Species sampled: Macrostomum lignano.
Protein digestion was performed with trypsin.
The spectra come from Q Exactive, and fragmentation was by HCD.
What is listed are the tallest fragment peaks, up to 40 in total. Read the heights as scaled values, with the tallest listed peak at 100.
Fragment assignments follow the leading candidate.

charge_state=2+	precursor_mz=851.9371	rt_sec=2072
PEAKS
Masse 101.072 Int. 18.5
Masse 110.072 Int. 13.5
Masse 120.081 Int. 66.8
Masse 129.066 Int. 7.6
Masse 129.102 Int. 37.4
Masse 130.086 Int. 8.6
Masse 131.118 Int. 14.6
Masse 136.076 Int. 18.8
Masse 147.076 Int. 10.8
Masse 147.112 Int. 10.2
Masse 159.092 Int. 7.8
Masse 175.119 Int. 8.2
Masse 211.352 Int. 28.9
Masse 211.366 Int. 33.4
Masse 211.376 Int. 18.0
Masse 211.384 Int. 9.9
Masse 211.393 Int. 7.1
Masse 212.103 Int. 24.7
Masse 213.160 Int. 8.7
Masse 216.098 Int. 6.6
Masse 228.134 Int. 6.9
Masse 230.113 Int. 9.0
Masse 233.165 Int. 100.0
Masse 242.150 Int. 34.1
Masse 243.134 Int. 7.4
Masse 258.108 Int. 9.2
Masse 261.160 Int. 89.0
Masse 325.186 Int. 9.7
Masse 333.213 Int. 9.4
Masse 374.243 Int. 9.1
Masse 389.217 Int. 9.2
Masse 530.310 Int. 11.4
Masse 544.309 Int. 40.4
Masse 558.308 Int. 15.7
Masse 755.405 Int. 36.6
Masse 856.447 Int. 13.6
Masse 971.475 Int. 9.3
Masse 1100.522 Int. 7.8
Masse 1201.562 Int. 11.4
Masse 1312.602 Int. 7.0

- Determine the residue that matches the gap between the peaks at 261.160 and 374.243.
  gap=113.083; residue=leucine or isoleucine (L/I); residue mass=113.084

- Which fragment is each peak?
  m/z 147.112: y1 +K
m/z 333.213: y3 +SV
m/z 544.309: y5 +PN
m/z 755.405: y7 +PN
m/z 856.447: y8 +T
m/z 971.475: y9 +D
m/z 1100.522: y10 +E
m/z 1201.562: y11 +T
m/z 261.160: b2 +LF
m/z 374.243: b3 +I
m/z 129.102: y1-H2O
m/z 130.086: y1-NH3
m/z 1312.602: y12-NH3
m/z 233.165: a2
m/z 212.103: int PN
m/z 230.113: int QT
m/z 242.150: int IQ
m/z 389.217: int FIQ
m/z 101.072: imm. Q
m/z 120.081: imm. F

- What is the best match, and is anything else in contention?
  LFIQTEDTPNPNSVK
Assignment confidence: 0.99

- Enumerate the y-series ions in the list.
  y1, y3, y5, y7, y8, y9, y10 and y11.

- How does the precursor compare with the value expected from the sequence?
  The deviation from the calculated m/z of 851.9360 is +1.3 ppm.